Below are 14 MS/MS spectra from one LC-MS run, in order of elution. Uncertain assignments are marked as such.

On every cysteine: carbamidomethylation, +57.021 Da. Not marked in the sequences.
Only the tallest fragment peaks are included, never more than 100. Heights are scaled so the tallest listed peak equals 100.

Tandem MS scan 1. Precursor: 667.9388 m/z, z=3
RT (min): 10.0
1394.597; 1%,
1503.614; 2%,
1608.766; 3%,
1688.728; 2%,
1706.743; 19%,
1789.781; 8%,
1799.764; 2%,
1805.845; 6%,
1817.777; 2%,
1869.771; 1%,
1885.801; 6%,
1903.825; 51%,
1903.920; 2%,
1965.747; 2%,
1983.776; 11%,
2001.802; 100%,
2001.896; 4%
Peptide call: NT(ph)PSQHSHSIQHS(ph)PER - tentative; else NTPS(ph)QHSHSIQHS(ph)PER - doubtful
Neutral mass: 2000.795 Da
Identified fragments under the best match: 2001.802 = prec, 1706.743 = y14, 1789.781 = y15-H3PO4, 1608.766 = y14-H3PO4, 1688.728 = y14-H2O, 1503.614 = b13-H3PO4, 1869.771 = y15-H2O, 1394.597 = y11

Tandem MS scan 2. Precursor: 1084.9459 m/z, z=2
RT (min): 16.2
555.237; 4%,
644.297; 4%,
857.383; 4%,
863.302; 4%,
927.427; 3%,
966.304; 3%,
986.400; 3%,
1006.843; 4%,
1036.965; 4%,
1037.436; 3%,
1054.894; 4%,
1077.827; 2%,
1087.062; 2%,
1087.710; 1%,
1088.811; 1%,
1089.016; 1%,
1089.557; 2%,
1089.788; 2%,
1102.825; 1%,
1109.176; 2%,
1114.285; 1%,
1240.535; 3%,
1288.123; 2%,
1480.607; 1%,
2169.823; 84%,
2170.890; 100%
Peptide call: SRSEPSPDAPESPSSCS(ph)PSK - doubtful; else SRSEPSPDAPESPSS(ph)CSPSK - doubtful; else SRSEPSPDAPESPSSCSPS(ph)K - doubtful; else SRSEPSPDAPESPS(ph)SCSPSK - doubtful
Neutral mass: 2167.877 Da
Identified fragments under the best match: 644.297 = b6, 1240.535 = b12, 927.427 = b9

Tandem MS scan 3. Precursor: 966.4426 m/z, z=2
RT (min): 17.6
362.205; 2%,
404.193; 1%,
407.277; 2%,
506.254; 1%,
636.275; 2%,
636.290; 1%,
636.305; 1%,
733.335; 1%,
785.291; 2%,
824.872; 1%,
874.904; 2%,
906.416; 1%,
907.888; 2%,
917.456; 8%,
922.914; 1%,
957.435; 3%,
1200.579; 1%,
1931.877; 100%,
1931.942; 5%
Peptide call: SPVGKS(ph)PPSTGSTYGSSQK - fairly confident
Theoretical neutral mass: 1930.8674 Da
Source protein: Thyroid hormone receptor-associated protein 3 (THRAP3, Q9Y2W1)
Neutral mass: 1930.871 Da
Identified fragments: 1931.877 = prec, 917.456 = prec-H3PO4(2+), 957.435 = prec-H2O(2+), 362.205 = y3, 636.275 = b6, 922.914 = y18(2+), 824.872 = y16(2+), 733.335 = b7, 506.254 = y5

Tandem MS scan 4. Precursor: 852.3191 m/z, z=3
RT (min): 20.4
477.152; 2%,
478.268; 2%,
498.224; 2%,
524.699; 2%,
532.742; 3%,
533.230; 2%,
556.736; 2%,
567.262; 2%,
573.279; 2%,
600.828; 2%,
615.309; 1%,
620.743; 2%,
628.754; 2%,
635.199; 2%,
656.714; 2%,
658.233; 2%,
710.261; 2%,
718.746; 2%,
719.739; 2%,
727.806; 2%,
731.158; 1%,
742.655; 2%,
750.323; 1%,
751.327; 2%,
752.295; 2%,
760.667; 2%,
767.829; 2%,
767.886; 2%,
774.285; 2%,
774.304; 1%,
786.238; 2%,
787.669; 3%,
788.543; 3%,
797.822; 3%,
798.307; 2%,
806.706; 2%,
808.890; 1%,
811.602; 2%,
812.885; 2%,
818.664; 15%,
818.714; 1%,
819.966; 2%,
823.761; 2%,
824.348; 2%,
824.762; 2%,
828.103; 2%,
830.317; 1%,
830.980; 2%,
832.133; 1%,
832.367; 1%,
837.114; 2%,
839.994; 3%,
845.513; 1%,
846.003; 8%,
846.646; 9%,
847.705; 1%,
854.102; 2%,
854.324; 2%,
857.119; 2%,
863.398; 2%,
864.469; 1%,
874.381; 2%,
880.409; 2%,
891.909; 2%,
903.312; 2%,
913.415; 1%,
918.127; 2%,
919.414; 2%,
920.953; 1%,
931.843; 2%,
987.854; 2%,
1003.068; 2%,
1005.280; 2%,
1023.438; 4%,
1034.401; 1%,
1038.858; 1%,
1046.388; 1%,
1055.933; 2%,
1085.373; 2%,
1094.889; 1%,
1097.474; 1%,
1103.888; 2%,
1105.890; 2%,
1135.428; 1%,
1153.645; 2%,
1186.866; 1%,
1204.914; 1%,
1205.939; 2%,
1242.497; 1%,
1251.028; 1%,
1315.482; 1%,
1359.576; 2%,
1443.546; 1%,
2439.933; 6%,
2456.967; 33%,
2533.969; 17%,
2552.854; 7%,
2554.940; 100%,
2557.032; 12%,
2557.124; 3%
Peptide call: ERDSELS(ph)DTDSGCCLGQSESDK - doubtful; else ERDSELSDTDS(ph)GCCLGQSESDK - doubtful; else ERDSELSDT(ph)DSGCCLGQSESDK - doubtful; else ERDS(ph)ELSDTDSGCCLGQSESDK - doubtful
Source protein: E3 ubiquitin-protein ligase UHRF1 (UHRF1, Q96T88)
Neutral mass: 2553.935 Da
Identified fragments under the best match: 2554.940 = prec, 846.646 = prec-NH3(3+), 1023.438 = y9, 854.324 = b15-H3PO4(2+), 620.743 = y11(2+), 903.312 = b15(2+), 863.398 = y8, 658.233 = b11(2+), 931.843 = b16(2+), 1103.888 = b19(2+), 1094.889 = b19-H2O(2+), 1135.428 = y20(2+), 750.323 = y7, 1204.914 = b21(2+), 1315.482 = b11

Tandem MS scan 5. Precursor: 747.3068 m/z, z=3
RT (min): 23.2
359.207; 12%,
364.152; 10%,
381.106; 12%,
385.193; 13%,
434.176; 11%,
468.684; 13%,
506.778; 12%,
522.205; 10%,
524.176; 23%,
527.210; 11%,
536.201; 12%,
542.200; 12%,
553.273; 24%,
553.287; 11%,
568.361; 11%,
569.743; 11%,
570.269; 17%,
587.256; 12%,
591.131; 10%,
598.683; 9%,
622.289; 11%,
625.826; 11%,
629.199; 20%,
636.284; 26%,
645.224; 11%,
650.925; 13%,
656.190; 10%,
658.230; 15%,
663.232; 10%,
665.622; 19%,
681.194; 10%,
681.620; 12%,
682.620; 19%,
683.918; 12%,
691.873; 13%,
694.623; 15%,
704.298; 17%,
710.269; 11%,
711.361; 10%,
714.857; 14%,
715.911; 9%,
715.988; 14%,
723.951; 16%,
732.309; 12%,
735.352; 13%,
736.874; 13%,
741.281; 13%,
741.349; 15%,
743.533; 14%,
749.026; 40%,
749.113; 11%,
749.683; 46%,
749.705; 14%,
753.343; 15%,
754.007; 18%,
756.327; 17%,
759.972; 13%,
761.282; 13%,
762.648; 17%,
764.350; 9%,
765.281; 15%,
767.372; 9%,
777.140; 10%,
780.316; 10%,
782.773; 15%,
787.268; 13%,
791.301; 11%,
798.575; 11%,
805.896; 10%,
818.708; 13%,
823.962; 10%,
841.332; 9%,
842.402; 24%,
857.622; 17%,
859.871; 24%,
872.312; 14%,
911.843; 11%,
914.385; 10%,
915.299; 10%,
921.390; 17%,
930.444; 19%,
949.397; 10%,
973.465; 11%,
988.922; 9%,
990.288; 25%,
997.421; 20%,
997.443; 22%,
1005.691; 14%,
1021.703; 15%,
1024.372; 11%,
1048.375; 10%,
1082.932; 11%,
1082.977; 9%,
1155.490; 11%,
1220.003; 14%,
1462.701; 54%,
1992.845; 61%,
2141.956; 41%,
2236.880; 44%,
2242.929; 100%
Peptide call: SCFESS(ph)PDPELKSRT(ph)PSR - doubtful; else S(ph)CFESSPDPELKSRT(ph)PSR - doubtful; else SCFES(ph)SPDPELKSRT(ph)PSR - doubtful; else SCFES(ph)S(ph)PDPELKSRTPSR - doubtful
Neutral mass: 2238.899 Da
Identified fragments under the best match: 1992.845 = y16, 1462.701 = y12, 990.288 = b8, 524.176 = b4, 359.207 = y3, 625.826 = y10(2+), 914.385 = y15-H2O(2+), 522.205 = y4-H2O

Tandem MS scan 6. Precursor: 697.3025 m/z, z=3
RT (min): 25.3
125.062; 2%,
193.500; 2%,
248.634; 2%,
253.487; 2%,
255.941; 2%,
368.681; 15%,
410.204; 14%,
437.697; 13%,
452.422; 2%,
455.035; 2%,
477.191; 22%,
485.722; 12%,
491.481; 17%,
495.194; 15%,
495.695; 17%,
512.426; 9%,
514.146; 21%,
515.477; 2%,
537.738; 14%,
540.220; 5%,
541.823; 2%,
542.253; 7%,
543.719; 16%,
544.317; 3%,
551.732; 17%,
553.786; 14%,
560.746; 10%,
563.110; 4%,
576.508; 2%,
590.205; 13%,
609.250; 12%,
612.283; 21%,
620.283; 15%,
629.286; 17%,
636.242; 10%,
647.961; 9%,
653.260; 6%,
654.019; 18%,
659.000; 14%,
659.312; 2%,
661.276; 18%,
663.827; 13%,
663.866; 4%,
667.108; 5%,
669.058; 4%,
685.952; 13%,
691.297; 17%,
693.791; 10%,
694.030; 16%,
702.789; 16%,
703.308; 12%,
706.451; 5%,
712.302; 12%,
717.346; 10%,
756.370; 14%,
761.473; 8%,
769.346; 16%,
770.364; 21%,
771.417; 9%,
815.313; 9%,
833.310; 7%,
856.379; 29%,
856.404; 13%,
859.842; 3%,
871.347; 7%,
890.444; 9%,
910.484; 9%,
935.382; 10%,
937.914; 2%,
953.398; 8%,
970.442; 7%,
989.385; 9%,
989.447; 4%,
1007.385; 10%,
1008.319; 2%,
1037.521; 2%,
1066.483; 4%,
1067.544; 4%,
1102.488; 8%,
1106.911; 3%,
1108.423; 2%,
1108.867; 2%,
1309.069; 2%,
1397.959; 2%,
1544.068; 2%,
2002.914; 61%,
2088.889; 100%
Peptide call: ST(ph)PSHGSVSSLNSTGSLS(ph)PK - doubtful; else S(ph)TPSHGSVSSLNSTGSLS(ph)PK - doubtful; else STPS(ph)HGSVSSLNSTGSLS(ph)PK - doubtful; else ST(ph)PSHGSVSSLNSTGS(ph)LSPK - doubtful
Neutral mass: 2088.886 Da
Identified fragments under the best match: 856.379 = y8, 612.283 = b13-H3PO4(2+), 661.276 = b13(2+), 629.286 = y12(2+), 691.297 = prec-H2O(3+), 495.695 = b10-H2O(2+)+i, 551.732 = b11-H2O(2+), 769.346 = y7, 702.789 = b14-H2O(2+), 495.194 = b10-H2O(2+), 620.283 = y12-H2O(2+), 590.205 = b5, 609.250 = b12-NH3(2+), 485.722 = y9(2+), 560.746 = b11(2+), 1007.385 = b10, 815.313 = b8-H2O, 989.385 = b10-H2O, 953.398 = y9-NH3, 970.442 = y9, 542.253 = y10(2+), 833.310 = b8, 1066.483 = y10-NH3

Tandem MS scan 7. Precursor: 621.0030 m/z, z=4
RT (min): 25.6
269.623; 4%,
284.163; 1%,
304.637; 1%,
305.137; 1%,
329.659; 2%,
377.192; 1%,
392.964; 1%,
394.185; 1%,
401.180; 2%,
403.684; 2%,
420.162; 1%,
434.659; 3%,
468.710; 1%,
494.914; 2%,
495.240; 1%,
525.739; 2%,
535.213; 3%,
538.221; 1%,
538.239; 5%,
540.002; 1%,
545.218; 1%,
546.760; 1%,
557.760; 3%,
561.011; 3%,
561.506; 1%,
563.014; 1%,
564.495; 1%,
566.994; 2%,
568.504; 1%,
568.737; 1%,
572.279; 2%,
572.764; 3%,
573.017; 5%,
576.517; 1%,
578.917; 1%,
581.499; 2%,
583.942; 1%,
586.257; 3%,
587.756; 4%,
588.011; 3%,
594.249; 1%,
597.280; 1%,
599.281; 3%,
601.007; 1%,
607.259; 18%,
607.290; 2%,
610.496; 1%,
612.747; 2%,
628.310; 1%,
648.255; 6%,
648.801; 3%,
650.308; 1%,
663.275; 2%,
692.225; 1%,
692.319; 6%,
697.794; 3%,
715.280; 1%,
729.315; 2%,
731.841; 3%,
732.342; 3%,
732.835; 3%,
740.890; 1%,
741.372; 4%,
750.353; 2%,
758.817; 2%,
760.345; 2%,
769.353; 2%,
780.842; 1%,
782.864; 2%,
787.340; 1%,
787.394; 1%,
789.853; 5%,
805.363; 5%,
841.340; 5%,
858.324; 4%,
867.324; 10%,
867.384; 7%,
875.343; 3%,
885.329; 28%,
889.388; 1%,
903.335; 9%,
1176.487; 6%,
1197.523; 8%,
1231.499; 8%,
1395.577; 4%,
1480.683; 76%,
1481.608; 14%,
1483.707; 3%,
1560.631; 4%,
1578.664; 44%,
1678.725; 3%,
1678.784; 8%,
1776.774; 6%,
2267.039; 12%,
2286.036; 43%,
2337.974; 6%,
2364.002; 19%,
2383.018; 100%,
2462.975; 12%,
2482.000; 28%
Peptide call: ERDHS(ph)PTPSVFNS(ph)DEERYR - confident
Theoretical neutral mass: 2479.9795 Da
Source protein: Pre-mRNA 3'-end-processing factor FIP1 (FIP1L1, Q6UN15)
Neutral mass: 2479.983 Da
Identified fragments: 1480.683 = y12-H3PO4, 1578.664 = y12, 885.329 = b7-H2O, 607.259 = b5-H3PO4, 1481.608 = y11, 903.335 = b7, 1197.523 = y9-H3PO4, 1678.784 = y14-H3PO4, 1176.487 = y18(2+), 692.319 = y11-H3PO4(2+), 1776.774 = y14, 648.255 = y9(2+), 538.239 = b4, 805.363 = b7-H3PO4, 269.623 = b4(2+), 875.343 = a7, 648.801 = y10-H3PO4(2+), 697.794 = y10(2+), 535.213 = b9-H2O(2+), 758.817 = b13-H3PO4(2+), 401.180 = b3, 525.739 = y8-H3PO4(2+), 284.163 = internal PSV, 468.710 = y7-H3PO4(2+), 715.280 = b17(3+)

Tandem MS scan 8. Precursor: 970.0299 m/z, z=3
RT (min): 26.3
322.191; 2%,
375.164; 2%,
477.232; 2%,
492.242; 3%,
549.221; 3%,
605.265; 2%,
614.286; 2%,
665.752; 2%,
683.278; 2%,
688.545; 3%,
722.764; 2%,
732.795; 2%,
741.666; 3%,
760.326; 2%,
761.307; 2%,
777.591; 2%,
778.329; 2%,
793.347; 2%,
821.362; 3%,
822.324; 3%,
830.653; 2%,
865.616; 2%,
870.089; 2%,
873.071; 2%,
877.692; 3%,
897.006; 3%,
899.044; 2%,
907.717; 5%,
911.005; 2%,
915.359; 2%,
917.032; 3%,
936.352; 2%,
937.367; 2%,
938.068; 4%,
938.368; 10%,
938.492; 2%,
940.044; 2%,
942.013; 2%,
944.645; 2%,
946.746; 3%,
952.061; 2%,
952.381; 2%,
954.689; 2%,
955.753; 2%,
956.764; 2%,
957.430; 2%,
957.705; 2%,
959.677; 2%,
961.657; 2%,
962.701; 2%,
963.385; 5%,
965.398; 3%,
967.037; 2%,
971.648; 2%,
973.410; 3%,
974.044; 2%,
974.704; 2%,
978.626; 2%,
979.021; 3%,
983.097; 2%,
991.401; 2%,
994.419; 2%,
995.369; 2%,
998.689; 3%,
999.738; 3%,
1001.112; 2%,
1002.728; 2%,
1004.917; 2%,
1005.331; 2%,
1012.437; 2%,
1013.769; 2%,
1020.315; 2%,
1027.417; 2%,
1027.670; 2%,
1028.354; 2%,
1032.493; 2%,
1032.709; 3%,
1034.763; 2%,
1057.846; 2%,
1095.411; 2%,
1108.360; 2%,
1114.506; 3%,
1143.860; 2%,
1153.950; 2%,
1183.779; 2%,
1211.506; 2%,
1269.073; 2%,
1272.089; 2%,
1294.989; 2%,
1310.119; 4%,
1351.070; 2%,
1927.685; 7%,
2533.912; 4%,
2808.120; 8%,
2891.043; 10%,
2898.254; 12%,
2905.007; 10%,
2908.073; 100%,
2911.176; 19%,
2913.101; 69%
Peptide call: CTLPEHES(ph)PSQDIS(ph)DACEAESTER - tentative; else CTLPEHESPS(ph)QDIS(ph)DACEAESTER - doubtful
Neutral mass: 2907.068 Da
Identified fragments under the best match: 2908.073 = prec, 1927.685 = b16, 963.385 = y8-H2O, 2533.912 = y21, 822.324 = b14-H3PO4(2+), 821.362 = y7, 492.242 = y4, 722.764 = b12-NH3(2+), 995.369 = b17-H3PO4(2+), 1095.411 = b19-H3PO4(2+), 732.795 = y13-H3PO4(2+), 915.359 = b16-H3PO4(2+), 937.367 = prec-H3PO4(3+)

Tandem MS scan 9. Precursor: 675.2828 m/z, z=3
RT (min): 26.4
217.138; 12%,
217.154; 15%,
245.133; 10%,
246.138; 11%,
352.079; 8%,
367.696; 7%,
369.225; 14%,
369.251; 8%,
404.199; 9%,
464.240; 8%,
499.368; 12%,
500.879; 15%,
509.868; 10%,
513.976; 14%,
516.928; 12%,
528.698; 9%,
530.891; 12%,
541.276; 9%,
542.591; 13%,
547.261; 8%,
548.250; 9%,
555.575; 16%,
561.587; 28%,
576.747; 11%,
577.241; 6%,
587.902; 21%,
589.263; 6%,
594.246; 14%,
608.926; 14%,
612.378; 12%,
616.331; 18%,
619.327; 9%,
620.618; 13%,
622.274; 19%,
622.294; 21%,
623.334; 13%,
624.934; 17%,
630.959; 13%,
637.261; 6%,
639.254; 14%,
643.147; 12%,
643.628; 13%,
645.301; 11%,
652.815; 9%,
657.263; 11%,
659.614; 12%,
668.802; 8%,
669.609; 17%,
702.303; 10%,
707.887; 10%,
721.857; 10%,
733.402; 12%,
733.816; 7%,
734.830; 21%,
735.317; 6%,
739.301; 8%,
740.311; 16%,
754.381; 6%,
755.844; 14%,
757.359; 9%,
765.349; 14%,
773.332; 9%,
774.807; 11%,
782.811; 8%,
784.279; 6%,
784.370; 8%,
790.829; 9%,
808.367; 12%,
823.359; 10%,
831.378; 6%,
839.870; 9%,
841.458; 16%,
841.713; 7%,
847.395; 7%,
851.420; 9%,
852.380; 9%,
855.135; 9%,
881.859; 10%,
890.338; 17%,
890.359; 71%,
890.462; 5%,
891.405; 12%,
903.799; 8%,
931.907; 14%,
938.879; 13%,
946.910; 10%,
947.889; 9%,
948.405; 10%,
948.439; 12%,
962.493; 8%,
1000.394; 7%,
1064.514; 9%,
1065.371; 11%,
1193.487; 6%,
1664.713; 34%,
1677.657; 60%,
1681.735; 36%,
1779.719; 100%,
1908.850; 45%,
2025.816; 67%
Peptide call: MITNSLNHDS(ph)PPST(ph)PPR - leaning; else MITNSLNHDS(ph)PPS(ph)TPPR - doubtful
Source protein: Uncharacterized protein C19orf47 (C19orf47, Q8N9M1)
Neutral mass: 2022.827 Da
Identified fragments under the best match: 1779.719 = y15, 890.359 = y15(2+), 1681.735 = y15-H3PO4, 669.609 = prec-NH3(3+), 369.225 = y3, 217.138 = a2, 733.402 = y7-H3PO4, 576.747 = y10-H3PO4(2+), 657.263 = internal PPST(ph)PP, 645.301 = b12-H3PO4(2+), 881.859 = y15-NH3(2+), 946.910 = y16(2+), 245.133 = b2, 548.250 = b10-H3PO4(2+), 757.359 = b7-NH3, 782.811 = y13(2+), 739.301 = y12(2+), 547.261 = b5, 733.816 = y13-H3PO4(2+), 1193.487 = b10, 831.378 = y7

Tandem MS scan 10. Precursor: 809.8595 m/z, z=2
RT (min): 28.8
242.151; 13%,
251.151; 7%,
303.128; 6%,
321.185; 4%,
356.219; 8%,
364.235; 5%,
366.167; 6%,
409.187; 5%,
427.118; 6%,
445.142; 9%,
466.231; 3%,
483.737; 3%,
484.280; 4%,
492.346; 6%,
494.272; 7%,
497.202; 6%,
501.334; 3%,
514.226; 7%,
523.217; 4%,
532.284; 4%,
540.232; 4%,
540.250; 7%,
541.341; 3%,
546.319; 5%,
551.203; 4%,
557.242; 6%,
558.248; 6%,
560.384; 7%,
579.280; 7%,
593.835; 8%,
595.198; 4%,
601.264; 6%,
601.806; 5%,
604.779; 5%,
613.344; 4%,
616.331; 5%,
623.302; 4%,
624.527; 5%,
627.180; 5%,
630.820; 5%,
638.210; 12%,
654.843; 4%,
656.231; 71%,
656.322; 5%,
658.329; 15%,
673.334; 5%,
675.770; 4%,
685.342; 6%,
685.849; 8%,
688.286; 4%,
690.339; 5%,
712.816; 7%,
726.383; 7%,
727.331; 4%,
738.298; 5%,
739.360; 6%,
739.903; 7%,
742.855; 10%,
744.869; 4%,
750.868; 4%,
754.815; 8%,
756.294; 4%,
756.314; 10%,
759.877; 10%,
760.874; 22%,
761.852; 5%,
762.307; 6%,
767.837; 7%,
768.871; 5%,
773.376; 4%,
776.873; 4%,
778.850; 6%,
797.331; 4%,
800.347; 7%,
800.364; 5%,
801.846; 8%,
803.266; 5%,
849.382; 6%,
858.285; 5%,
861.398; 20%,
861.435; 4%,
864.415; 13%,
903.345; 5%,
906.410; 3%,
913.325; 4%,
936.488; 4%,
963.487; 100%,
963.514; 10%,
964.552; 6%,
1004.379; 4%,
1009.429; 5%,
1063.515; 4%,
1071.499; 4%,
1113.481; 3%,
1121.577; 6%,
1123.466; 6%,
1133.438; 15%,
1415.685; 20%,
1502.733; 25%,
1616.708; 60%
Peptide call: LHLADAQDVPNTS(ph)AS - tentative; else LHLADAQDVPNT(ph)SAS - doubtful; else LHLADAQDVPNTSAS(ph) - doubtful
Source protein: Coiled-coil domain-containing protein 28A (CCDC28A, Q8IWP9)
Neutral mass: 1617.704 Da
Identified fragments under the best match: 963.487 = b9, 656.231 = y6, 760.874 = prec-H3PO4(2+), 1415.685 = b14-H3PO4, 864.415 = b8, 579.280 = b11-NH3(2+), 712.816 = b13-H2O(2+), 251.151 = b2, 558.248 = y6-H3PO4, 364.235 = b3, 532.284 = b5-H2O

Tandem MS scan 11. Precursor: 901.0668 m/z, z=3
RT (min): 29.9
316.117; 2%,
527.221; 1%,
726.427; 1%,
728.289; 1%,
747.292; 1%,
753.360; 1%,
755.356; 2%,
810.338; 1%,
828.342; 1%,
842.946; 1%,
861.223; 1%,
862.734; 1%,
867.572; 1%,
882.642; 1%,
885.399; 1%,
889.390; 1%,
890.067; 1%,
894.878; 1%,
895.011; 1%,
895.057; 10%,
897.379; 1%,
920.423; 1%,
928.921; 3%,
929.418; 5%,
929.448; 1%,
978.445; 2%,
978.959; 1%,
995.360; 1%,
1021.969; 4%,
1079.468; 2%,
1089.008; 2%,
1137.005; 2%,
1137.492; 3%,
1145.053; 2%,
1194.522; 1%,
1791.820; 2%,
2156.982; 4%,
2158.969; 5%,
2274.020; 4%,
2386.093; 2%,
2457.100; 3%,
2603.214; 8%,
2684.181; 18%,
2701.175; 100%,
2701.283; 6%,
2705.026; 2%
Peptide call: EDALDDSVSSSSVHAS(ph)PLASS(ph)PVRK - tentative; else EDALDDSVSSSSVHAS(ph)PLAS(ph)SPVRK - doubtful; else EDALDDSVSS(ph)SSVHASPLASS(ph)PVRK - doubtful; else EDALDDSVSSSS(ph)VHASPLASS(ph)PVRK - doubtful
Neutral mass: 2700.179 Da
Identified fragments under the best match: 2701.175 = prec, 895.057 = prec-H2O(3+), 929.418 = y17(2+)+i, 1021.969 = y19(2+), 2457.100 = y23, 928.921 = y17(2+), 1137.005 = y21(2+), 316.117 = b3, 1079.468 = y20(2+), 2386.093 = y22, 978.445 = y18(2+), 920.423 = y17-NH3(2+), 929.448 = y18-H3PO4(2+), 885.399 = y16(2+), 753.360 = y6, 726.427 = y7-H3PO4

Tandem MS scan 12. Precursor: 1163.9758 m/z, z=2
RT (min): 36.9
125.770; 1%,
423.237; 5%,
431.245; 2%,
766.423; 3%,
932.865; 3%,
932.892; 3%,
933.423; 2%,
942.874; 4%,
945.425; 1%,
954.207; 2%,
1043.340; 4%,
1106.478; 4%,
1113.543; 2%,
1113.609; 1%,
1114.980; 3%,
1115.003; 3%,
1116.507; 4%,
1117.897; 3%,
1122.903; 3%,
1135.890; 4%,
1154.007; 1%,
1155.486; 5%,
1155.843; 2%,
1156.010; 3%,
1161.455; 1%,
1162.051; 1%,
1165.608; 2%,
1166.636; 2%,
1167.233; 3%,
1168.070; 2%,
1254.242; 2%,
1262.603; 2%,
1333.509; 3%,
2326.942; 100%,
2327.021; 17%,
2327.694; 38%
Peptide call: GTEAS(ph)PPQNNSGSSS(ph)PVFTFR - tentative; else GT(ph)EASPPQNNSGSSS(ph)PVFTFR - doubtful
Neutral mass: 2325.937 Da
Identified fragments under the best match: 2326.942 = prec, 423.237 = y3, 766.423 = y6, 1114.980 = prec-H3PO4(2+), 933.423 = y7

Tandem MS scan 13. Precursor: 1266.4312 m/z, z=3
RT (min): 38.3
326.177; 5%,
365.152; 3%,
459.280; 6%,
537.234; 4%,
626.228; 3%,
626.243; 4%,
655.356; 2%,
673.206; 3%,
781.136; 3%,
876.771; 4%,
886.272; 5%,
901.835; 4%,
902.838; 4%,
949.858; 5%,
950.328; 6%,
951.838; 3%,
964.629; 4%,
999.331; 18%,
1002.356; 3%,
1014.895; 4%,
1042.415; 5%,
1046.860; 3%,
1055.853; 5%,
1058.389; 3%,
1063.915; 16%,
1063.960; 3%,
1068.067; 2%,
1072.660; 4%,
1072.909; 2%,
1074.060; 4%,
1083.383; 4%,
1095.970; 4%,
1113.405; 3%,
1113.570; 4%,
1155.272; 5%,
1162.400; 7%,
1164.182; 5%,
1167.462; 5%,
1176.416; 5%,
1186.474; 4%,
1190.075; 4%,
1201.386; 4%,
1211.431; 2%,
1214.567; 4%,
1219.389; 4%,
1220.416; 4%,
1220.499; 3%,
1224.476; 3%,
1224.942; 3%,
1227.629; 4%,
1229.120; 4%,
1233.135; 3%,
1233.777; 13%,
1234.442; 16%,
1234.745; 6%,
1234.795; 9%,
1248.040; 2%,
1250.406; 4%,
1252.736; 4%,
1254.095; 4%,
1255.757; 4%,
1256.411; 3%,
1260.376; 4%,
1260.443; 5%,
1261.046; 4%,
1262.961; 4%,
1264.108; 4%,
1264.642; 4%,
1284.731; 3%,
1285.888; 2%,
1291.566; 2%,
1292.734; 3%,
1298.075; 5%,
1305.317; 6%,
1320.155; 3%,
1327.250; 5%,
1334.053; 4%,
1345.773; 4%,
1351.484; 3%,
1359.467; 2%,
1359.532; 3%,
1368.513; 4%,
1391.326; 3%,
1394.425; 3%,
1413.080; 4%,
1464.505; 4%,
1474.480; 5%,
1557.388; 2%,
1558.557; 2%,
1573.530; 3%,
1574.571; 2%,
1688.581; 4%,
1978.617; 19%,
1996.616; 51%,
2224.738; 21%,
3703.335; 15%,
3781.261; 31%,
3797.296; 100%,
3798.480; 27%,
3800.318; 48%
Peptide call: FSEMMNNM(ox)GGDEDVDLPEVDGADDDS(ph)QDS(ph)DDEK - leaning; else FSEMM(ox)NNMGGDEDVDLPEVDGADDDS(ph)QDS(ph)DDEK - doubtful; else FSEM(ox)MNNMGGDEDVDLPEVDGADDDS(ph)QDS(ph)DDEK - doubtful
Source protein: Prostaglandin E synthase 3 (PTGES3, Q15185)
Neutral mass: 3796.272 Da
Identified fragments under the best match: 3797.296 = prec, 1996.616 = y17, 2224.738 = y19, 1978.617 = y17-H2O, 1233.777 = prec-H3PO4(3+), 1162.400 = y20(2+), 1260.443 = prec-H2O(3+), 1474.480 = b13, 1688.581 = b15, 876.771 = y15-H2O(2+), 673.206 = y5, 1573.530 = b14, 626.228 = b5, 1113.405 = y20-H3PO4(2+), 1058.389 = b9, 1359.467 = b12

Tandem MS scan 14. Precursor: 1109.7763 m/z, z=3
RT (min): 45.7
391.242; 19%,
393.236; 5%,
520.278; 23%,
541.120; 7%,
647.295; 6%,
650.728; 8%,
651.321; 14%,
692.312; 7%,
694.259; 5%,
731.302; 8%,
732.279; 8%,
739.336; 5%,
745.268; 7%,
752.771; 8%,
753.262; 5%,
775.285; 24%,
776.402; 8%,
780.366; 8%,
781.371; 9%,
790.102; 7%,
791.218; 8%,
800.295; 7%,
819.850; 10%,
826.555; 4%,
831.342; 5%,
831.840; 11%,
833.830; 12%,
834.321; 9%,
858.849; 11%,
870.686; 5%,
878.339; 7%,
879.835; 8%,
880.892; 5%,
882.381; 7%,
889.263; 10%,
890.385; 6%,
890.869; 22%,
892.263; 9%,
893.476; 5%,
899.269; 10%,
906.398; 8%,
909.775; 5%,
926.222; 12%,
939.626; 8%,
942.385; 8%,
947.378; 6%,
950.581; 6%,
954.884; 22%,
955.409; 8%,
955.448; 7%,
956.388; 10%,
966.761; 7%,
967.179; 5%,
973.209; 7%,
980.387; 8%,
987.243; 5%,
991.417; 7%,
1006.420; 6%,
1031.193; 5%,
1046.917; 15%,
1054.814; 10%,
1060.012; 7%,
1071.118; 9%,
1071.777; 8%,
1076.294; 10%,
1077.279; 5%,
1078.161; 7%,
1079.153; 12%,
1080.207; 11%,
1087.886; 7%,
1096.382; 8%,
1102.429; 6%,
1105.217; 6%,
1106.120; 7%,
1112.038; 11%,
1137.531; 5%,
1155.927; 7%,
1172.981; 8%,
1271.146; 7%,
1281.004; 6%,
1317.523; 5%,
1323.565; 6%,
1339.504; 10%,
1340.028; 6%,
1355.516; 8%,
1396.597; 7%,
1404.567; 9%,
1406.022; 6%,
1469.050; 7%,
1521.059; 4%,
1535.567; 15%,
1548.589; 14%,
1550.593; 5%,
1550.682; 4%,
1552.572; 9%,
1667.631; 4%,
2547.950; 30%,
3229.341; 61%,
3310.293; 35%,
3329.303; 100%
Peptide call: HLS(ph)PNDNENDTSYVIES(ph)DEDLEMEMLK - doubtful; else HLSPNDNENDTSY(ph)VIES(ph)DEDLEMEMLK - doubtful; else HLSPNDNENDTS(ph)YVIES(ph)DEDLEMEMLK - doubtful; else HLSPNDNENDT(ph)SYVIES(ph)DEDLEMEMLK - doubtful
Source protein: Bifunctional 3'-5' exonuclease/ATP-dependent helicase WRN (WRN, Q14191)
Neutral mass: 3326.307 Da
Identified fragments under the best match: 2547.950 = b21, 775.285 = b13-H2O(2+), 520.278 = y4, 954.884 = b16(2+), 391.242 = y3, 1046.917 = b18-H3PO4(2+), 1548.589 = y12, 651.321 = y5, 833.830 = b14(2+), 780.366 = y6, 1355.516 = b23-H3PO4(2+), 650.728 = b11-NH3(2+), 541.120 = internal ES(ph)DE, 1469.050 = b24(2+), 1137.531 = y9, 831.342 = y13(2+)

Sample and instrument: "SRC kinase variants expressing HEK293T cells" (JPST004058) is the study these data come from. Organism: Homo sapiens. Protease for the digest: trypsin.